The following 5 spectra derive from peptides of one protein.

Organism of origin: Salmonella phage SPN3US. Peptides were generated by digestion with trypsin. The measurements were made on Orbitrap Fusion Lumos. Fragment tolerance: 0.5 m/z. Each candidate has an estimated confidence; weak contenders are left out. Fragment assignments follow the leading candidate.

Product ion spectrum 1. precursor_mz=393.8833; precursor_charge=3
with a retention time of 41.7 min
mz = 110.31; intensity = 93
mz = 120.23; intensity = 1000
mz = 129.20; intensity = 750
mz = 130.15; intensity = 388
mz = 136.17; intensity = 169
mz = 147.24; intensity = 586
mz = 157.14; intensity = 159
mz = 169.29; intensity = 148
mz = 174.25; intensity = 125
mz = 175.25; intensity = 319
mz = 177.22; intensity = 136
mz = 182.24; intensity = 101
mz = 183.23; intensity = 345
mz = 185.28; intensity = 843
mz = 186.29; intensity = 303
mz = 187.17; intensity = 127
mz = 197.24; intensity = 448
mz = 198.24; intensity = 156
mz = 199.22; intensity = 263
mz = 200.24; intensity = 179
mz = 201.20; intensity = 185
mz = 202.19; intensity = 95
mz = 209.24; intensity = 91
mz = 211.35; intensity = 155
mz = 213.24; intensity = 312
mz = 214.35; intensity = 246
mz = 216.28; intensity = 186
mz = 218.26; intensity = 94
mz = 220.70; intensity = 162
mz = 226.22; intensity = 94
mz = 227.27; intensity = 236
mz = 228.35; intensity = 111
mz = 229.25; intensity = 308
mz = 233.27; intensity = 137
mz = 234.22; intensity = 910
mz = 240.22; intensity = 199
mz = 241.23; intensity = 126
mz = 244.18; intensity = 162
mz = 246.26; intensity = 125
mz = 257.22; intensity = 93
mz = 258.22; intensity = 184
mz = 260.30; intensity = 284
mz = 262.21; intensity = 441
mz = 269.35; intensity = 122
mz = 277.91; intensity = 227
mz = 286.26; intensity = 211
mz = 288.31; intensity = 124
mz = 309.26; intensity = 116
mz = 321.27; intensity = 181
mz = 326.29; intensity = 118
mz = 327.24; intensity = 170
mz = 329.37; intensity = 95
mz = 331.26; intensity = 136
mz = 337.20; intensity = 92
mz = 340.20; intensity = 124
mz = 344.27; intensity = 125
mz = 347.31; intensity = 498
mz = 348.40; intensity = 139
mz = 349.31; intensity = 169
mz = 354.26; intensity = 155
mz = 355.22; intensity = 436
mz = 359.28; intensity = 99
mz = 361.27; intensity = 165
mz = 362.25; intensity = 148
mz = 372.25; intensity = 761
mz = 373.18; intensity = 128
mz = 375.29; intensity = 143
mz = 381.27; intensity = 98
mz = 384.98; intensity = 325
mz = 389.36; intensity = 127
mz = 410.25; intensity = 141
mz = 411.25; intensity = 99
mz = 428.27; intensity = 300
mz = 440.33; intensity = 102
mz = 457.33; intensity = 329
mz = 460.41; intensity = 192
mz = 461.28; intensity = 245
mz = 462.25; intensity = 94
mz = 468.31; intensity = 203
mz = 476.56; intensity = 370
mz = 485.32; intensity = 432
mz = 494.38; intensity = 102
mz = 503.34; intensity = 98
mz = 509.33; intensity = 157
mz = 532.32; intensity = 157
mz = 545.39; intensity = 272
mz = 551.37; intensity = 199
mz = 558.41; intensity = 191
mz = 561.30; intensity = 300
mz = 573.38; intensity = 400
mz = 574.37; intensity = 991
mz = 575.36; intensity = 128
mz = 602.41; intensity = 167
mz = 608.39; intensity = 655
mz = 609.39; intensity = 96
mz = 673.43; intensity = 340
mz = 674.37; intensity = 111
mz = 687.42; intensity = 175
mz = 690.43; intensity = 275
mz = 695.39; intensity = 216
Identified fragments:
120.23: immonium F
129.20: y1-H2O
147.24: y1
234.22: y2
240.22: b2-H2O
258.22: b2
347.31: y3
354.26: b3-H2O
372.25: b3
373.18: b3 isotope
468.31: b4-NH3
485.32: b4
494.38: y4
551.37: y5
608.39: y6
609.39: y6 isotope
695.39: y7
Top hit: KENISGGFISK [very high]

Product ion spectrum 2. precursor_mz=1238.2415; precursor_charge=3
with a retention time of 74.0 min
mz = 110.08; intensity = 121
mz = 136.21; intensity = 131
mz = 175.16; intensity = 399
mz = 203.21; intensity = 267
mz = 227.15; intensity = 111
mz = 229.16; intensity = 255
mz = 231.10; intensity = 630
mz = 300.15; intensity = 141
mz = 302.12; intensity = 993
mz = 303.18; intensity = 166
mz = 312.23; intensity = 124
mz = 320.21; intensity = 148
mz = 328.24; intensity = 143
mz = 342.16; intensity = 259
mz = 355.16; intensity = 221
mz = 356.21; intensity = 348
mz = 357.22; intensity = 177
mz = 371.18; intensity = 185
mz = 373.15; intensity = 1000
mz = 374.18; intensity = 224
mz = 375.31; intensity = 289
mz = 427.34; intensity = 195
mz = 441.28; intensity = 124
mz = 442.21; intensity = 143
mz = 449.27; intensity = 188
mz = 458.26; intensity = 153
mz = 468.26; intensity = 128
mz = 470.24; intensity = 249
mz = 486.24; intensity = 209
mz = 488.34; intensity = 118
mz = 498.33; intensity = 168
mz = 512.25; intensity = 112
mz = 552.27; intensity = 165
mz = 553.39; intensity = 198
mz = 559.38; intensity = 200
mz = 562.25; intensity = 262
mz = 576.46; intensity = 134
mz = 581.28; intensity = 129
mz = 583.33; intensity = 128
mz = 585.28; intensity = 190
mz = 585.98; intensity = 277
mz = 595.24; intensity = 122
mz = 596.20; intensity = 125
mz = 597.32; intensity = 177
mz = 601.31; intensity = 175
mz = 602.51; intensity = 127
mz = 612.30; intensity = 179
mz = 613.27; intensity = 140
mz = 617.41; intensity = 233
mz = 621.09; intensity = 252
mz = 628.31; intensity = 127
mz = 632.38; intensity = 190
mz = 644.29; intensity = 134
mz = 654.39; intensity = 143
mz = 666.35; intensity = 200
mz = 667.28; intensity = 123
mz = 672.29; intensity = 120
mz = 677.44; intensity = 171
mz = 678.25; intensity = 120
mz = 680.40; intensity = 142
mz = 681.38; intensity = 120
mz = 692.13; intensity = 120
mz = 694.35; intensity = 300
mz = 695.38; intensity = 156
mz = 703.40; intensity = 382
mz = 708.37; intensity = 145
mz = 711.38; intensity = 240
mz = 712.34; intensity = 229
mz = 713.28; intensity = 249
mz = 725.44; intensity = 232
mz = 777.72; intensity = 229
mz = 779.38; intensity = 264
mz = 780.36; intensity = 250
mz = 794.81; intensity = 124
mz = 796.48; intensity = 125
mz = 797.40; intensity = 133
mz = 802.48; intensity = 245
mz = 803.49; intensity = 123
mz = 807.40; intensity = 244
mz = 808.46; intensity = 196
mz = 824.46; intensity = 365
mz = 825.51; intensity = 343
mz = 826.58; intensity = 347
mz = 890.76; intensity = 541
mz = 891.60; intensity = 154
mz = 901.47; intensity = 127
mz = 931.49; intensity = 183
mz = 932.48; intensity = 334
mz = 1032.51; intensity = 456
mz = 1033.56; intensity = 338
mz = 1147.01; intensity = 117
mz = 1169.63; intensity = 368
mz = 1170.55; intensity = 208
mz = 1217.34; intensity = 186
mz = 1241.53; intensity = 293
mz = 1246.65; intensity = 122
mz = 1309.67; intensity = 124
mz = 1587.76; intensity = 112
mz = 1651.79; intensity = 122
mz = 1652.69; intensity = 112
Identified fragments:
110.08: immonium H
175.16: y1
203.21: a2
231.10: b2
302.12: b3
355.16: b4-H2O
373.15: b4
374.18: b4 isotope
375.31: y3
458.26: a5
468.26: b5-H2O
486.24: b5
583.33: b6-H2O
585.28: y10^2
601.31: b6
632.38: y5
672.29: b7
677.44: y12^2
703.40: y6
802.48: y7
803.49: y7 isotope
890.76: y16^2
931.49: y8
1032.51: y9
1033.56: y9 isotope
1169.63: y10
1170.55: y10 isotope
Top hit: TEAAIDAADEKIENGEEM[+15.9949]PEEAIAHTEVAQESIR [very high]

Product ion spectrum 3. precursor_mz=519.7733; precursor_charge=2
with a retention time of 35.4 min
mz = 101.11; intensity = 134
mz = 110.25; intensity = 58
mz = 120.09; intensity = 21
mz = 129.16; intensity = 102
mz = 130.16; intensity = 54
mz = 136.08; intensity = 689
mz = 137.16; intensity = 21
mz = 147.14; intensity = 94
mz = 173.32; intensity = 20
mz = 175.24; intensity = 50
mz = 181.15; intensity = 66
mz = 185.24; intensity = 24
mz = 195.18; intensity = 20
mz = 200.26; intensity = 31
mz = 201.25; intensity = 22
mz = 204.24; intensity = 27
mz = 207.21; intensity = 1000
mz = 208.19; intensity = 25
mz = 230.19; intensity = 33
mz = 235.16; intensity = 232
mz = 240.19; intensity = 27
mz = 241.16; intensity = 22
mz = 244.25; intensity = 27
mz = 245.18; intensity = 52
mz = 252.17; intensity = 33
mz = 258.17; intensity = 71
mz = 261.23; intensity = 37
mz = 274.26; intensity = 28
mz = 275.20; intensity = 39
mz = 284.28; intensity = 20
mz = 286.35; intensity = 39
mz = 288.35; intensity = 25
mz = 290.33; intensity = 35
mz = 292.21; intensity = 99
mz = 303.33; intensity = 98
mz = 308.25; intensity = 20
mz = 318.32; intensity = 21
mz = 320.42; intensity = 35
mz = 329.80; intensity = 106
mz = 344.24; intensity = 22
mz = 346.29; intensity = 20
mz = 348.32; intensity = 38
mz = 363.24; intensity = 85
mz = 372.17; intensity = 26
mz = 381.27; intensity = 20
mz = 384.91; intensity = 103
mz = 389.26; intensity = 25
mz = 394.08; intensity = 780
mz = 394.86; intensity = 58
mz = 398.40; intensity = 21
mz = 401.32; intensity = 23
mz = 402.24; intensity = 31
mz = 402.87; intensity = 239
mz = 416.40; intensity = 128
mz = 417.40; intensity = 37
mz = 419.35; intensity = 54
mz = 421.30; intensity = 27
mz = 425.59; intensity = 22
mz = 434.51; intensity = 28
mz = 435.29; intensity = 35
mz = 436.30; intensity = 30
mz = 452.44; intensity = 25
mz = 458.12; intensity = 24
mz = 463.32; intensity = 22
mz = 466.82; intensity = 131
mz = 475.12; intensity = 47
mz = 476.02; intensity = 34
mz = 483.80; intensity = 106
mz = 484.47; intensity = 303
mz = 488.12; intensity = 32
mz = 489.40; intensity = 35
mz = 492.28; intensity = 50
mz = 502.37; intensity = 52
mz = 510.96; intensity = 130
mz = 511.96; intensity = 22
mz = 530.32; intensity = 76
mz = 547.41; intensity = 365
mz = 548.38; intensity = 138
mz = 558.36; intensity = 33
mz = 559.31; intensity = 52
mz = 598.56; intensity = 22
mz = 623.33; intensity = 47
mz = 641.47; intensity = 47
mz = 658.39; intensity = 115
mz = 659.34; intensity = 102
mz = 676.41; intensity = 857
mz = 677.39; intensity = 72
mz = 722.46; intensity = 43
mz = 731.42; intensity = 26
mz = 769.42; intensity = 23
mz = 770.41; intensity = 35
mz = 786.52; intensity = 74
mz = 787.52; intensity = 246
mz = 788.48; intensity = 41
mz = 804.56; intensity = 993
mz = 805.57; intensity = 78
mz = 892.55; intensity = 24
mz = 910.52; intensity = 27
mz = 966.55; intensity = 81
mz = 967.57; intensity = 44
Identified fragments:
129.16: y1-H2O
136.08: immonium Y
147.14: y1
207.21: a2
235.16: b2
303.33: y2
329.80: y5-H2O^2
346.29: b3-NH3
363.24: b3
398.40: y3-H2O
402.87: y6^2
416.40: y3
417.40: y3 isotope
484.47: y7^2
492.28: b4
510.96: p-H2O^2
547.41: y4
548.38: y4 isotope
623.33: b5
658.39: y5-H2O
676.41: y5
677.39: y5 isotope
786.52: y6-H2O
787.52: y6-NH3
788.48: y6-NH3 isotope
804.56: y6
805.57: y6 isotope
892.55: b7
Top hit: AYQEMLRK [very high]

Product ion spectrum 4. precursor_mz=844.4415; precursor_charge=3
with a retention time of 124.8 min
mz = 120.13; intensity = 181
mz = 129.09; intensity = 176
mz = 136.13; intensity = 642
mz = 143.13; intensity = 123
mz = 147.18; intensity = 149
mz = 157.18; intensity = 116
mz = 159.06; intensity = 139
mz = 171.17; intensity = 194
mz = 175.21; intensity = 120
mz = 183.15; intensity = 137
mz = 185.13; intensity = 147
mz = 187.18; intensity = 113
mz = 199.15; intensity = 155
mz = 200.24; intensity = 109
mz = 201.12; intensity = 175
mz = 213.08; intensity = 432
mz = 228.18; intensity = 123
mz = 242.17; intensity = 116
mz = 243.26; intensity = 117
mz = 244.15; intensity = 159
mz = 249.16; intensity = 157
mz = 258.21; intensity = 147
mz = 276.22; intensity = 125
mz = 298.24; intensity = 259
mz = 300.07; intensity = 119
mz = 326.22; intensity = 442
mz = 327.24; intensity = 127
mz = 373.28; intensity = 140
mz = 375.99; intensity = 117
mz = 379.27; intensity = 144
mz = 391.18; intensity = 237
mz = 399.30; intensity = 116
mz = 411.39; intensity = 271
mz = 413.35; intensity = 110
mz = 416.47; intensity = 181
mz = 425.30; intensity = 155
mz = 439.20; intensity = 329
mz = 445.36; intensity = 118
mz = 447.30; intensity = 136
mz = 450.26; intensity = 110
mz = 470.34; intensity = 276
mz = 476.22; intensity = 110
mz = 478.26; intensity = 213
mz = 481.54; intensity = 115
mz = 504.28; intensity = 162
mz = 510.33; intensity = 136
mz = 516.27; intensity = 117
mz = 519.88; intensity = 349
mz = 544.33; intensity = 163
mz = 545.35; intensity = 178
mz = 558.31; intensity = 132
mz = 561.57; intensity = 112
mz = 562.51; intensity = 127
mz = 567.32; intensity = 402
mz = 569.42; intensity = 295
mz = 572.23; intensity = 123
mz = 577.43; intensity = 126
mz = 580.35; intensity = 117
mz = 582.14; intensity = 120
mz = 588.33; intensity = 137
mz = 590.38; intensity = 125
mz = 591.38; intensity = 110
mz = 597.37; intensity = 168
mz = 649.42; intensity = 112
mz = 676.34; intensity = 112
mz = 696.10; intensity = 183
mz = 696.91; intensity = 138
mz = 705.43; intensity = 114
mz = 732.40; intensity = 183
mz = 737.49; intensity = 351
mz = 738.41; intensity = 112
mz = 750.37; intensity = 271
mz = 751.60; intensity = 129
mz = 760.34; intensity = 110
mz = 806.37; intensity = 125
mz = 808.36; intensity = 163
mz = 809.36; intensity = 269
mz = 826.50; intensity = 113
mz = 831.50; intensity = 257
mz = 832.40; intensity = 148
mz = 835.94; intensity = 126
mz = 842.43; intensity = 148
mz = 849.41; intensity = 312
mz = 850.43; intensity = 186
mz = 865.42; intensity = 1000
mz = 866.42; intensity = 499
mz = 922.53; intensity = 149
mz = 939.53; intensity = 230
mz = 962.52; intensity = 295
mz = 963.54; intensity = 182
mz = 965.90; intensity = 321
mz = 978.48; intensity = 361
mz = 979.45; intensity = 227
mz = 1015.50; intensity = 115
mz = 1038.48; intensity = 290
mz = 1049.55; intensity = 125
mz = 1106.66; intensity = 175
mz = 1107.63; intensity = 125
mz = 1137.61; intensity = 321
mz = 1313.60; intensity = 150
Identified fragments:
129.09: y1-H2O
136.13: immonium Y
143.13: a2
147.18: y1
171.17: b2
242.17: b3
276.22: y2
379.27: b4
425.30: b9^2
439.20: y3
450.26: a5
478.26: b5
510.33: y4
567.32: y5
649.42: b7
696.10: b15^2
732.40: b8-H2O
737.49: y7
738.41: y7 isotope
750.37: b8
808.36: y8
842.43: y17^2
849.41: b9
850.43: b9 isotope
865.42: y9
866.42: y9 isotope
962.52: b10
963.54: b10 isotope
978.48: y10
979.45: y10 isotope
1049.55: b11
1106.66: b12
1107.63: b12 isotope
Top hit: AVAHVGNTVISGLNGYIGAGIGAYEK [high]

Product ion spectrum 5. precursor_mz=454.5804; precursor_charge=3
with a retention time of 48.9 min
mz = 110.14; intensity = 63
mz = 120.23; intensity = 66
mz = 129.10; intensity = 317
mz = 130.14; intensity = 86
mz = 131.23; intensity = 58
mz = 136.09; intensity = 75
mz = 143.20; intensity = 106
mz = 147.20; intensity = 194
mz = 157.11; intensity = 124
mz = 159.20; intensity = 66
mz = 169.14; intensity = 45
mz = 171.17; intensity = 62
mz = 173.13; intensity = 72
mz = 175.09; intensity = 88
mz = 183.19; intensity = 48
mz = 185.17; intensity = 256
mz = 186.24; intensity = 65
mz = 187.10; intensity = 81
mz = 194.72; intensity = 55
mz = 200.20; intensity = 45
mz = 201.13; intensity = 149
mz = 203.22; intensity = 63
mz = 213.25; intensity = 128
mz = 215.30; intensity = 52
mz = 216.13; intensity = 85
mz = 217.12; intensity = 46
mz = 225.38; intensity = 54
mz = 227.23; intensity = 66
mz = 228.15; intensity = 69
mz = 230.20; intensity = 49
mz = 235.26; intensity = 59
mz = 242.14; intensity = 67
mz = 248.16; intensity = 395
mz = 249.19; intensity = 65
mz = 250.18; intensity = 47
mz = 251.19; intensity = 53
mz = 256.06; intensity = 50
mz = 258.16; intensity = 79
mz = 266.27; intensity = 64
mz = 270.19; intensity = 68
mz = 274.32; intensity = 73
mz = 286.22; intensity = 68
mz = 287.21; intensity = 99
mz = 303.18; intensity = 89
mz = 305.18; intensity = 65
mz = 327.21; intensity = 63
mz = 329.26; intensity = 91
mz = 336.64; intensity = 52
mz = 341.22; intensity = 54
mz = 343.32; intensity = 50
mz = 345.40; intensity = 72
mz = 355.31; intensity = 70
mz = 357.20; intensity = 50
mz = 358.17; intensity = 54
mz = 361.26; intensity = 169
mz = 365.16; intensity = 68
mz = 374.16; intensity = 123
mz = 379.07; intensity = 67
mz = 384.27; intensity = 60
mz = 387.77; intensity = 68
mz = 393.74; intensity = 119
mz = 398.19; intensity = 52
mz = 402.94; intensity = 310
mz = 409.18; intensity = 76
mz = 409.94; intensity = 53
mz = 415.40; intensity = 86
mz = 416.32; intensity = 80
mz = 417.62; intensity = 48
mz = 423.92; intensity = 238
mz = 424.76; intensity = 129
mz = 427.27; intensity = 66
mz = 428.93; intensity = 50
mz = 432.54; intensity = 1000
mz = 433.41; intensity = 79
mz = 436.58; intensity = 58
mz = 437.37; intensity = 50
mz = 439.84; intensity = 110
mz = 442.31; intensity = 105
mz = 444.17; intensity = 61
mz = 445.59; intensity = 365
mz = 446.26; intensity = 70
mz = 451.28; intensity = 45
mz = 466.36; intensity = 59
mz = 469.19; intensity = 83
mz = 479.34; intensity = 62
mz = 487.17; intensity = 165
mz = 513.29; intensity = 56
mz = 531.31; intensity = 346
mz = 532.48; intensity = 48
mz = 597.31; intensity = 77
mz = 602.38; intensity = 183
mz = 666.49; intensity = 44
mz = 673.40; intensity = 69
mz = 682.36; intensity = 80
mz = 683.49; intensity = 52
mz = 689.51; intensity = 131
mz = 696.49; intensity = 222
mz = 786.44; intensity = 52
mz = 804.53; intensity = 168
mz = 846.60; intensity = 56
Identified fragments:
129.10: y1-H2O
147.20: y1
201.13: b2
248.16: y2
361.26: y3
393.74: y8-H2O^2
402.94: y8^2
432.54: y4
433.41: y4 isotope
469.19: b5-H2O
487.17: b5
531.31: y5
532.48: y5 isotope
602.38: y6
673.40: b7
689.51: y7
804.53: y8
Top hit: LSSQAADSAVAITK [very high]

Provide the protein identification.
Uncharacterized protein (SPN3US_0053, G5DEE6).

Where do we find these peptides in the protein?
TEAAIDAADEKIENGEEMPEEAIAHTEVAQESIR (65-98), AYQEMLRK (169-176), KENISGGFISK (182-192), LSSQAADSAVAITK (223-236), AVAHVGNTVISGLNGYIGAGIGAYEK (397-422).

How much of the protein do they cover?
Residue count: 93 covered of 425 total (22%).